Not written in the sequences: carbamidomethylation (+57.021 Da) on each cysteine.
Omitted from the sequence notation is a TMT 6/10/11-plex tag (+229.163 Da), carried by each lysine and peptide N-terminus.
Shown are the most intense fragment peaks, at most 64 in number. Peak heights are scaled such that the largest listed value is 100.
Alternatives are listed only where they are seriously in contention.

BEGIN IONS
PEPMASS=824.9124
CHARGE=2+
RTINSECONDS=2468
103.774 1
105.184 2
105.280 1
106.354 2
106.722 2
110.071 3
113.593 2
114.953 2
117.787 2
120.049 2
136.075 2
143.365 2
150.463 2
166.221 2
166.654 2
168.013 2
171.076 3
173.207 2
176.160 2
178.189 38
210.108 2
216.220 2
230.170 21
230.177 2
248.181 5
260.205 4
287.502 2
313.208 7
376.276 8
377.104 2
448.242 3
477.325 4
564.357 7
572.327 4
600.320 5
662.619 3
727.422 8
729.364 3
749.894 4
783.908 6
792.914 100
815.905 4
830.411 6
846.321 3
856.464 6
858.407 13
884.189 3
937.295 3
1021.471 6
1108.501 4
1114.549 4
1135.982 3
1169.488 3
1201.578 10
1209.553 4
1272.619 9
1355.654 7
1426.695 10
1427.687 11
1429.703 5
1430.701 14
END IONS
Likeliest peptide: M[+15.9949]ASEEEYSTK
Estimated probability: 0.99
Mods: oxidation on M1; Calculated monoisotopic mass: 1647.8067 Da; Precursor error: +2.1 ppm; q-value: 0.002
Peak assignments: 792.914 [parent-CH4SO++]; 230.170 [cleaved tag]; 858.407 [b6-CH4SO]; 1201.578 [y8]; 1272.619 [y9]; 376.276 [y1]; 727.422 [y4]; 564.357 [y3]; 1021.471 [b7-CH4SO]; 856.464 [y5]; 600.320 [b4-CH4SO]; 1108.501 [b8-CH4SO]; 477.325 [y2]; 1114.549 [y7]; 1209.553 [b9-CH4SO]; 815.905 [parent-H2O++]; 729.364 [b5-CH4SO]; 448.242 [b2]; 136.075 [immonium Y]

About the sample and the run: In terms of species, the sample is from Homo sapiens. Protein digestion was performed with trypsin. Recorded with HCD fragmentation (instrument: Q Exactive).